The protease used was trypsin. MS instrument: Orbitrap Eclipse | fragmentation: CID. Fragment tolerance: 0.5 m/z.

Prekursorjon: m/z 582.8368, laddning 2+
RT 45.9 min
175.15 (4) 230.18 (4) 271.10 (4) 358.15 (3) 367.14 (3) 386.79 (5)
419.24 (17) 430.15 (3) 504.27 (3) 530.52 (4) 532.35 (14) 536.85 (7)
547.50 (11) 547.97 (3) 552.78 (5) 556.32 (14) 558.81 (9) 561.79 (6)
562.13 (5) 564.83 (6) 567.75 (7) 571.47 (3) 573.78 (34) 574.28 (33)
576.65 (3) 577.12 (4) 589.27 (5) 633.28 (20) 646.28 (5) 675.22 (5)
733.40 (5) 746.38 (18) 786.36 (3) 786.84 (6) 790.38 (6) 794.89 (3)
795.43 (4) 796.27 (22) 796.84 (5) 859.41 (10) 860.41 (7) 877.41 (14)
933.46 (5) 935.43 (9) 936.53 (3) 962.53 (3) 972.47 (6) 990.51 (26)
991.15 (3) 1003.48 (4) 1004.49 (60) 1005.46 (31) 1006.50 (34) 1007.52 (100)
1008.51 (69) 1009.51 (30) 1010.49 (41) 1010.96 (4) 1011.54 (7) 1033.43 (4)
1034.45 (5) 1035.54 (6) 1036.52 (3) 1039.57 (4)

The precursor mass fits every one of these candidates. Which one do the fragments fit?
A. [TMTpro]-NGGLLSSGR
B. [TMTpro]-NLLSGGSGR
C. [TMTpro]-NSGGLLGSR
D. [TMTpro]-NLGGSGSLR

D, [TMTpro]-NLGGSGSLR. Match counts for b and y ions: 6 for A, 7 for B, 5 for C and 12 for D.

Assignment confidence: 99%
Fragment annotation: precursor-H2O++ = 573.78, b8+ = 990.51, y7+ = 633.28, y8+ = 746.38, b1+ = 419.24, b7+ = 877.41, b2+ = 532.35, b7-H2O+ = 859.41, b6+ = 790.38, b8-H2O+ = 972.47, b4+ = 646.28, b3+ = 589.27, b5+ = 733.40, y2-NH3+ = 271.10, y1+ = 175.15, y3-NH3+ = 358.15, a2+ = 504.27, a8+ = 962.53